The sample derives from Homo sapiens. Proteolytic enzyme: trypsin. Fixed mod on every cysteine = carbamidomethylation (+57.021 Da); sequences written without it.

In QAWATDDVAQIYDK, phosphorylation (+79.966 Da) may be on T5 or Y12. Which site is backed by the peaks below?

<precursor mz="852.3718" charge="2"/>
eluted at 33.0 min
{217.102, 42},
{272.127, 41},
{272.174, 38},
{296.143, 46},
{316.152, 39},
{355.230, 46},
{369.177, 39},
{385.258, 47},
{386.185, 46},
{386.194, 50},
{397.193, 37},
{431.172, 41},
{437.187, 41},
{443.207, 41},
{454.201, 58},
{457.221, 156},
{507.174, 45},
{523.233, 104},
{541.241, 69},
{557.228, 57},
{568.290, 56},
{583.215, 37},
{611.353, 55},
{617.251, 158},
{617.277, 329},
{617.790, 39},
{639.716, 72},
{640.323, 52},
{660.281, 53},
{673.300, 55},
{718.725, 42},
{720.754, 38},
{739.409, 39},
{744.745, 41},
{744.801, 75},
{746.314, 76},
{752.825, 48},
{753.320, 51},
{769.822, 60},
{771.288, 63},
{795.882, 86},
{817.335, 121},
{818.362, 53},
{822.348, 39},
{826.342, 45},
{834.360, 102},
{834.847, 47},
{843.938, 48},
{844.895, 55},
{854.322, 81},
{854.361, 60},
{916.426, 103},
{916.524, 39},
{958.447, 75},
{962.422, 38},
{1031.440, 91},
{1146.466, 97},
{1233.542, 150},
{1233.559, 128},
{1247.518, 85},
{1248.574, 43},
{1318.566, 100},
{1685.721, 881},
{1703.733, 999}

Fits Y12, not T5: y(6) at 817.335, y(7) at 916.426 and y(9) at 1146.466. The modification is on Y12: QAWATDDVAQIY(+79.97)DK.

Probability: 99%
Fragment ions: y(5) = 746.314 | y(6) = 817.335 | y(7) = 916.426 | y(8) = 1031.440 | y(9) = 1146.466 | y(10) = 1247.518 | y(11) = 1318.566 | y(12)²⁺ = 752.825 | b(3) = 386.185 | b(4) = 457.221 | b(6) = 673.300 | b(5)-NH3 = 541.241 | b(7)-NH3 = 771.288 | p = 1703.733